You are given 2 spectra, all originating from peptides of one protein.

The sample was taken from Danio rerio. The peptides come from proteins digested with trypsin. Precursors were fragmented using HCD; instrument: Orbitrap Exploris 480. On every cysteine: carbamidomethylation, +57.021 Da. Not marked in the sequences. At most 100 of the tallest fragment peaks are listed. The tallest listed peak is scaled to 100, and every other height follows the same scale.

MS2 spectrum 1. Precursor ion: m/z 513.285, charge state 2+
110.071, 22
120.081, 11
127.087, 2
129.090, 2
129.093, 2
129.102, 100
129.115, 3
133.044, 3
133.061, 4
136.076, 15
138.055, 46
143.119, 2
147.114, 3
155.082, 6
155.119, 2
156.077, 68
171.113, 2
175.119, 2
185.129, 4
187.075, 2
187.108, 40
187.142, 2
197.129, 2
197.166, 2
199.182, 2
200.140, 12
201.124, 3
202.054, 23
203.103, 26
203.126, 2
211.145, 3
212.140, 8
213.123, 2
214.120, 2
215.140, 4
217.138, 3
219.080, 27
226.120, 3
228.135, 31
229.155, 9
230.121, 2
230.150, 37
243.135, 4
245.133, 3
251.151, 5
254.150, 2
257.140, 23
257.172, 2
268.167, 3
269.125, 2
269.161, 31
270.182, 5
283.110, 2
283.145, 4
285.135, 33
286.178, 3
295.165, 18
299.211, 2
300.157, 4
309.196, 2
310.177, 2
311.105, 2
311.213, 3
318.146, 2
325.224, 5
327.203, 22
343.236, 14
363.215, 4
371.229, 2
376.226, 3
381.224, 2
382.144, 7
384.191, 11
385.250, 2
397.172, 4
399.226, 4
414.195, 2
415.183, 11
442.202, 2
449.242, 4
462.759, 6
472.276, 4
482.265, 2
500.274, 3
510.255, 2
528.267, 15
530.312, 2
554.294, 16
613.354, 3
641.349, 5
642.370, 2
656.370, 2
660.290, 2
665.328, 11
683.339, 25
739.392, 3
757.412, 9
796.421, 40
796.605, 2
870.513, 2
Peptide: TKIEGIDIH - 99%
Ions assigned:
y1 +H	156.077
y2 +I	269.161
y3 +D	384.191
y5 +GI	554.294
y6 +E	683.339
y7 +I	796.421
y8^2 +K	462.759
b2 +TK	230.150
b3 +I	343.236
b4 +E	472.276
b7 +GID	757.412
y2-H2O	251.151
y6-H2O	665.328
b2-H2O	212.140
b2-NH3	213.123
b3-H2O	325.224
b7-H2O	739.392
internal IEG	300.157
internal KIE	371.229
internal GIDI	399.226
internal EGID	415.183
imm(H)	110.071

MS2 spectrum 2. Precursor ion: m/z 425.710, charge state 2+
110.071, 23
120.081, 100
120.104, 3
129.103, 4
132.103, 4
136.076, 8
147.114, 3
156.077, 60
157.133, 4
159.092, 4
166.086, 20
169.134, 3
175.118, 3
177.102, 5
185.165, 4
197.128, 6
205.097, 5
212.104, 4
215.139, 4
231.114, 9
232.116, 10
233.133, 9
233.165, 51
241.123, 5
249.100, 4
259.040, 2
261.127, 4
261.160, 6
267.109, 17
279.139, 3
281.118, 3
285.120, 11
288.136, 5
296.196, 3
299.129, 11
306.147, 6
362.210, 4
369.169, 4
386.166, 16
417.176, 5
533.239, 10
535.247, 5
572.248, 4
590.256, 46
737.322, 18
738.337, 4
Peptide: LFGFTEH - 99%
Ions assigned:
y1 +H	156.077
y2 +E	285.120
y3 +T	386.166
y4 +F	533.239
y5 +G	590.256
y6 +F	737.322
y6^2	369.169
b2 +LF	261.160
y2-H2O	267.109
y5-H2O	572.248
a2	233.165
internal FG-CO	177.102
internal FG	205.097
internal GFT-H2O	288.136
internal GFT	306.147
imm(H)	110.071
imm(F)	120.081

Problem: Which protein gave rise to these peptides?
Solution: Epoxide hydrolase (ephx1, Q7ZVB4).

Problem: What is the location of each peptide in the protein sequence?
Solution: TKIEGIDIH (118-126), LFGFTEH (270-276).

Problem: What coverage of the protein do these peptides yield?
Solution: 4% of the sequence (16 out of 456 residues).